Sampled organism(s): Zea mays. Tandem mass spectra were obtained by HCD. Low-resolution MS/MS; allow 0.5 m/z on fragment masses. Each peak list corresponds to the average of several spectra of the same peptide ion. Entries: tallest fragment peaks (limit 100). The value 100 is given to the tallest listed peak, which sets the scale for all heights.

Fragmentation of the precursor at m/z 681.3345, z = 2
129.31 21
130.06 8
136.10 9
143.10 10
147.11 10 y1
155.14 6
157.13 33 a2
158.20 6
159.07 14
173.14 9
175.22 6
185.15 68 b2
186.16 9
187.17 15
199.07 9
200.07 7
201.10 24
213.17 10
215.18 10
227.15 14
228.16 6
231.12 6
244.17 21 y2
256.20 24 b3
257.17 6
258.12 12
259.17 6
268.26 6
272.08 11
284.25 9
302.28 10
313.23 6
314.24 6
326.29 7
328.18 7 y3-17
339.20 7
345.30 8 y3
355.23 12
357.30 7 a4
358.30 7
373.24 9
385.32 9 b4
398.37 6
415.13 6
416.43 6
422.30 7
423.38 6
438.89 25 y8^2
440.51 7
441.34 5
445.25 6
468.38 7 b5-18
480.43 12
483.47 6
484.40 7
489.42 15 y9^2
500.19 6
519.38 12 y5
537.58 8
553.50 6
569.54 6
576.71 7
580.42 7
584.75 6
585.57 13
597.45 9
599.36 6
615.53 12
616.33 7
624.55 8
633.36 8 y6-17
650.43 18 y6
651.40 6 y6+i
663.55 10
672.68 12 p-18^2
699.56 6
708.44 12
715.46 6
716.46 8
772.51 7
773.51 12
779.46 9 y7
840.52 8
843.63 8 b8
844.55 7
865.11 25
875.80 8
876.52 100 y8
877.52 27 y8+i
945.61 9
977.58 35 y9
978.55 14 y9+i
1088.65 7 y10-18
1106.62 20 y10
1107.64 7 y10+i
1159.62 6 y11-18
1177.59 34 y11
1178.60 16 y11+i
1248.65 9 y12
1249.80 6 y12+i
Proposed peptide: IAAETPEMSSTPK [near certain]
Modifications: none | Intensity explained: 49% | Cleavages seen: 11 of 12